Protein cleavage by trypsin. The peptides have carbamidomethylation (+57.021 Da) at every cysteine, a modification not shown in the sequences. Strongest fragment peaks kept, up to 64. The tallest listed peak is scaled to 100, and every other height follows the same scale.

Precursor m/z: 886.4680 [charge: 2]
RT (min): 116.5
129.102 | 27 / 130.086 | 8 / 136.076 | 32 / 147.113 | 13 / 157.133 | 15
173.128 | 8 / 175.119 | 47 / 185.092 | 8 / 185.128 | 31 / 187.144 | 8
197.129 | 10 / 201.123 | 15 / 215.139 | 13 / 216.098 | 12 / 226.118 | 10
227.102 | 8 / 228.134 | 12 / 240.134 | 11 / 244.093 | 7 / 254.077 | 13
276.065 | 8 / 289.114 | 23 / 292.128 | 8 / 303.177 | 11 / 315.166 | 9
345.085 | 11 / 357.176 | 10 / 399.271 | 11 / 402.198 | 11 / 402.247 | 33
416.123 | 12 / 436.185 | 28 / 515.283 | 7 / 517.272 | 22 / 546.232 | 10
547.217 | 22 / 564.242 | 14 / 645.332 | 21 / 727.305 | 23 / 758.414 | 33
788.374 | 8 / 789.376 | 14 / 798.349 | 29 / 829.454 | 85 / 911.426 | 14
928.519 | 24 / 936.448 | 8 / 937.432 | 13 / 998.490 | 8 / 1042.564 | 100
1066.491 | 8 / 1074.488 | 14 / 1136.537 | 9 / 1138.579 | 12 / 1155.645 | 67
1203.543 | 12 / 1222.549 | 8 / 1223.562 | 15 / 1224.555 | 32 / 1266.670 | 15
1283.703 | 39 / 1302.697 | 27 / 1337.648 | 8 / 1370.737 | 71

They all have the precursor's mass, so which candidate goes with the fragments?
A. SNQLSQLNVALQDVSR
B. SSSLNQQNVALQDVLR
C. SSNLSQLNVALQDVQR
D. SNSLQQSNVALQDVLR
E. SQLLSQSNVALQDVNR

SSNLSQLNVALQDVQR, option C. b and y ions that find a matching peak: 1 for A, 3 for B, 14 for C, 4 for D and 2 for E.

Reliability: 99%
What each peak is: 173.128 internal LS-CO | 175.119 y(1) | 201.123 internal LS | 216.098 internal SQ | 228.134 internal NL | 244.093 internal QD | 289.114 b(3) | 303.177 y(2) | 315.166 internal SNL | 357.176 internal LQD | 402.198 b(4) | 402.247 y(3) | 517.272 y(4) | 645.332 y(5) | 758.414 y(6) | 829.454 y(7) | 928.519 y(8) | 1042.564 y(9) | 1155.645 y(10) | 1266.670 y(11)-NH3 | 1283.703 y(11) | 1370.737 y(12)
Apparently also in the isolation window: IALTTAEYLAYQCEK, charge 2, m/z 887.44; its peaks: 147.113 y(1) | 185.128 b(2) | 436.185 y(3) | 564.242 y(4) | 727.305 y(5) | 798.349 y(6) | 911.426 y(7) | 1074.488 y(8)